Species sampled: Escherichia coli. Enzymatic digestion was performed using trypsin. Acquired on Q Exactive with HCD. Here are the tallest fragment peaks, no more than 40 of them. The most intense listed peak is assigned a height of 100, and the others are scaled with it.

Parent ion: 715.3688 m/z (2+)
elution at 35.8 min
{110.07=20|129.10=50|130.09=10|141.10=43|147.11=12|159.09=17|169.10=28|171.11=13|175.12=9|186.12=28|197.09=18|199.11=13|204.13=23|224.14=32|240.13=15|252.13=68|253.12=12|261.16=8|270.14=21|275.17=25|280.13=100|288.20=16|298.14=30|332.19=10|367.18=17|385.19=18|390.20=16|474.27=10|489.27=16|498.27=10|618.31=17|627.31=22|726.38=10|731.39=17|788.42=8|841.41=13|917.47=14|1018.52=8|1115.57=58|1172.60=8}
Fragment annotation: 129.10 y1-H2O+; 130.09 y1-NH3+; 147.11 y1+; 159.09 Imm-W; 186.12 y2-H2O+; 204.13 y2+; 275.17 y3+; 298.14 b2-NH3+; 367.18 PTW-H2O internal; 385.19 PTW internal; 390.20 y4+; 489.27 y5+; 498.27 PTWL internal; 618.31 y6+; 627.31 PTWLE internal; 726.38 PTWLEV internal; 731.39 y7+; 917.47 y8+; 1018.52 y9+; 1115.57 y10+
Interpretation: [Carbamidomethyl]-EKPTWLEVDAGK
Confidence in the match: leaning, 65%
Lower-ranked matches: EK[Carbamidomethyl]PTWLEVDAGK, doubtful, 5%
Positional isomers that this scan does not fully resolve.
Observed mass: 1428.723 Da